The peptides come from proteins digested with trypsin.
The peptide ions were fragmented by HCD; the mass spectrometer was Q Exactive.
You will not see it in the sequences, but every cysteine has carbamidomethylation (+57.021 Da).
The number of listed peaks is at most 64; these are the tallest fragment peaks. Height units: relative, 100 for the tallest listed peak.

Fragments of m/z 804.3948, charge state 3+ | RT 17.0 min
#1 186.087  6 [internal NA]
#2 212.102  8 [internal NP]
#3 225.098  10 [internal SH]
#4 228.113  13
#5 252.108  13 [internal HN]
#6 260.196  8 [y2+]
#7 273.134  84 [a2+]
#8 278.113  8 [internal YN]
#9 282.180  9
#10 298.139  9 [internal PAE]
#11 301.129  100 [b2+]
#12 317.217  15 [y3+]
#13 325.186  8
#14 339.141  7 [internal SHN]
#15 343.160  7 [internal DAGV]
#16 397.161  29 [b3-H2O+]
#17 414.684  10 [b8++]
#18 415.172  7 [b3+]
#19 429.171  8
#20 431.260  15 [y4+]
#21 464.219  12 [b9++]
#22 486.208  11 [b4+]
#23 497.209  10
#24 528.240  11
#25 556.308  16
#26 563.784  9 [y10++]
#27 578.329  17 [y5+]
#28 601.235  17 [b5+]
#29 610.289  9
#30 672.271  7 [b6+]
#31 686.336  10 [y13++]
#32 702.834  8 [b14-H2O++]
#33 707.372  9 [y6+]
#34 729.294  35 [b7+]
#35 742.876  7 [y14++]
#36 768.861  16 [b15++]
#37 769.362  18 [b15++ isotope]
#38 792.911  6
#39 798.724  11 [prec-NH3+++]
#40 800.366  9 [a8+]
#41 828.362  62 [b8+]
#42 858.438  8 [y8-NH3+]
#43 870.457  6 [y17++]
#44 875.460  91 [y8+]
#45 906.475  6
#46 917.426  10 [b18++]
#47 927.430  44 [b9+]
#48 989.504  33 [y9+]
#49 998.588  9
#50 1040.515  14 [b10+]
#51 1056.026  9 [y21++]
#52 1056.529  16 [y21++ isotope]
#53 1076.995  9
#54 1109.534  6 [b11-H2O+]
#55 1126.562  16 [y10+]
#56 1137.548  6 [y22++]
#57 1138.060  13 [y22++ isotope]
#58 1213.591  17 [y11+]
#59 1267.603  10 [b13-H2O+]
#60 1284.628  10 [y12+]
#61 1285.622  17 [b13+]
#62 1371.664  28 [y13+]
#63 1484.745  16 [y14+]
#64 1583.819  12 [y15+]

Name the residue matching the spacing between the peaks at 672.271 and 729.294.
Measured gap 57.023 versus residue mass 57.021: a match to glycine (G).

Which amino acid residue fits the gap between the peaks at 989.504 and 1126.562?
Difference 137.058, in line with histidine (H) (residue mass 137.059).

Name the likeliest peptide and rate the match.
HYNADAGVVISASHNPAEFNGIK
Confidence in the match: near certain, 99%

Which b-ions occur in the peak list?
b2, b3, b4, b5, b6, b7, b8, b9, b10, b13, b15 and b18.